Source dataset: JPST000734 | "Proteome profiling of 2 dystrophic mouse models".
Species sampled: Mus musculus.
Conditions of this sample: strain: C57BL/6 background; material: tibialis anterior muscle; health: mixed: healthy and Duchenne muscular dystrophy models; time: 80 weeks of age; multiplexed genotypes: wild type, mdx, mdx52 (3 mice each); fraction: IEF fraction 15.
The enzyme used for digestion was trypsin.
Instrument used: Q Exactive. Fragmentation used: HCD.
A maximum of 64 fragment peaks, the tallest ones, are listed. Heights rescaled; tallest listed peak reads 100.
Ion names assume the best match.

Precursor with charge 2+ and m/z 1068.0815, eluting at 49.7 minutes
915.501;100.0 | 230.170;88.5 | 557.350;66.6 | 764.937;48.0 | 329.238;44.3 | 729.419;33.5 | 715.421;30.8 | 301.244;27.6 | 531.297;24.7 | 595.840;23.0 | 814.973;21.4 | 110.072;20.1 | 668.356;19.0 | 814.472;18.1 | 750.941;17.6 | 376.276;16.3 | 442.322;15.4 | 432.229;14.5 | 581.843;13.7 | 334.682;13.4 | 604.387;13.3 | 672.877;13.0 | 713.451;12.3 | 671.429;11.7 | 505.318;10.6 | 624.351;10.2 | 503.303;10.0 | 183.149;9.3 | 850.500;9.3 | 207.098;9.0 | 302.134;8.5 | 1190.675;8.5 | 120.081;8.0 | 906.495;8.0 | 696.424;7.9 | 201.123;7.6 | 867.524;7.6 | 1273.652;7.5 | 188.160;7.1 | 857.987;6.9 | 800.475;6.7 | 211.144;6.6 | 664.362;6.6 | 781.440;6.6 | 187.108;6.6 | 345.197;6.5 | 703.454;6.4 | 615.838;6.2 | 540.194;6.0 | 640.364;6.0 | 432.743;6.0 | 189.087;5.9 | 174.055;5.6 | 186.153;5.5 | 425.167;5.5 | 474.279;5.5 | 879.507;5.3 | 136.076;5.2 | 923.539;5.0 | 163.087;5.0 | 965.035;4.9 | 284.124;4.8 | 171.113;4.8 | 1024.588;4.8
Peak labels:
y(2): 207.098
b(1): 329.238
b(2): 442.322
b(3): 557.350
b(4): 713.451
b(6): 867.524
b(9): 1190.675
b(9)++: 595.840
b(10)++: 624.351
b(11)++: 672.877
b(12)++: 729.419
b(13)++: 764.937
b(14)++: 814.472
b(15)++: 857.987
b(16)++: 915.501
b(17)++: 965.035
y(2)-H2O: 189.087
b(4)-NH3: 696.424
b(6)-NH3: 850.500
b(10)-NH3++: 615.838
b(11)-NH3++: 664.362
b(16)-H2O++: 906.495
a(1): 301.244
AV internal: 171.113
PL-CO internal: 183.149
VS internal: 187.108
VT internal: 201.123
PL internal: 211.144
PEG internal: 284.124
VSD internal: 302.134
cleaved tag: 230.170
b(14)++ isotope: 814.973
Candidate peptides: {"[+229.1629]-VLDRPGPPEGPLAVSDVTS": 0.99}
PTMs: a TMT 6/10/11-plex tag on the N-terminus | Theoretical neutral mass: 2134.1473 Da | Mass error: +0.5 ppm | Cleavages seen: 14 of 18 | Source protein: Titin (Ttn, A2ASS6) | Residues: 23340-23358 | Measured neutral mass: 2134.148 Da | Specificity: one end was not made by the enzyme | Residues whose order the peaks leave open: P5-G6, P7-E9, T18-S19